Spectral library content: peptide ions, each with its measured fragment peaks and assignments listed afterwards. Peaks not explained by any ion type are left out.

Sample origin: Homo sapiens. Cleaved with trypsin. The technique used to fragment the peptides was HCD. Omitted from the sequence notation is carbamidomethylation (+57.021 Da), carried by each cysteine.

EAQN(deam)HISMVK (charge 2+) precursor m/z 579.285
m/z:110.0711 | rel_int:31.35 | id:imm H
m/z:129.1022 | rel_int:84.82 | id:y1-H2O
m/z:130.0862 | rel_int:72.09 | id:y1-NH3
m/z:147.1128 | rel_int:100.00 | id:y1
m/z:173.0920 | rel_int:38.39 | id:a2
m/z:183.0762 | rel_int:22.33 | id:b2-H2O
m/z:200.1029 | rel_int:8.21 | id:internal-AQ
m/z:246.1810 | rel_int:40.80 | id:y2
m/z:251.1499 | rel_int:9.81 | id:internal-HI
m/z:253.0931 | rel_int:13.58 | id:internal-N(deam)H
m/z:311.1342 | rel_int:13.93 | id:b3-H2O
m/z:357.7017 | rel_int:10.24 | id:y6(2+)
m/z:366.1771 | rel_int:10.97 | id:internal-N(deam)HI
m/z:377.2211 | rel_int:8.91 | id:y3
m/z:381.1522 | rel_int:8.74 | id:internal-QN(deam)H
m/z:464.2533 | rel_int:52.48 | id:y4
m/z:470.2389 | rel_int:12.44 | id:y8-H2O(2+)
m/z:470.7304 | rel_int:15.43 | id:y8-NH3(2+)
m/z:514.7628 | rel_int:22.71 | id:y9(2+)
m/z:553.2362 | rel_int:17.44 | id:a5
m/z:563.2206 | rel_int:34.60 | id:b5-H2O
m/z:570.2780 | rel_int:19.98 | id:p-H2O(2+)
m/z:577.3372 | rel_int:28.63 | id:y5
m/z:581.2310 | rel_int:30.86 | id:b5
m/z:666.3209 | rel_int:9.87 | id:a6
m/z:676.3038 | rel_int:21.92 | id:b6-H2O
m/z:694.3141 | rel_int:22.80 | id:b6
m/z:714.3959 | rel_int:34.07 | id:y6
m/z:763.3362 | rel_int:53.23 | id:b7-H2O
m/z:781.3470 | rel_int:35.71 | id:b7
m/z:829.4235 | rel_int:31.74 | id:y7
m/z:894.3765 | rel_int:32.68 | id:b8-H2O
m/z:912.3874 | rel_int:21.17 | id:b8
m/z:940.4520 | rel_int:8.50 | id:y8-NH3
m/z:957.4830 | rel_int:11.23 | id:y8
Match probability: 99%